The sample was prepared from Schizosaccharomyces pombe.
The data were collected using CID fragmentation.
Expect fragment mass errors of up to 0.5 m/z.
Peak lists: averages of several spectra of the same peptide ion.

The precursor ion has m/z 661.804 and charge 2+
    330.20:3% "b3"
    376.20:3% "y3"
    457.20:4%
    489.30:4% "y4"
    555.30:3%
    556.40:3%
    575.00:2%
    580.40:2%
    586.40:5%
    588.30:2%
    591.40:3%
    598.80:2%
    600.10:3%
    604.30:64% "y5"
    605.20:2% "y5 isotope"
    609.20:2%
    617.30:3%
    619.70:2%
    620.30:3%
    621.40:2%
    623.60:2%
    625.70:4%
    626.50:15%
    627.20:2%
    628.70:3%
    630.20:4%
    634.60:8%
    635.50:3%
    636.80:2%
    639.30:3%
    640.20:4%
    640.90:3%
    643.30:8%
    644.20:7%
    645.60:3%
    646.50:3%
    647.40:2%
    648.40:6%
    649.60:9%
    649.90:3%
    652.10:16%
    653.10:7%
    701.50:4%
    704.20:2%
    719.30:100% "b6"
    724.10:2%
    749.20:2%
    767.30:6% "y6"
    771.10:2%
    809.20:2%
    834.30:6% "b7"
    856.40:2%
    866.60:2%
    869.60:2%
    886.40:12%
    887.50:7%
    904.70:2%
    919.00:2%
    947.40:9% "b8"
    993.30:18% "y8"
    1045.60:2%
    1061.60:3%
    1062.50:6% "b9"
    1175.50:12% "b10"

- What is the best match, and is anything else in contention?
  * SIEPEYDLDLE (confidence 99%)

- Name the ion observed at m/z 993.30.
  m/z 993.30 = y8; the last 8 residues (PEYDLDLE), charge 1+.

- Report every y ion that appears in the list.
  y3, y4, y5, y6 and y8.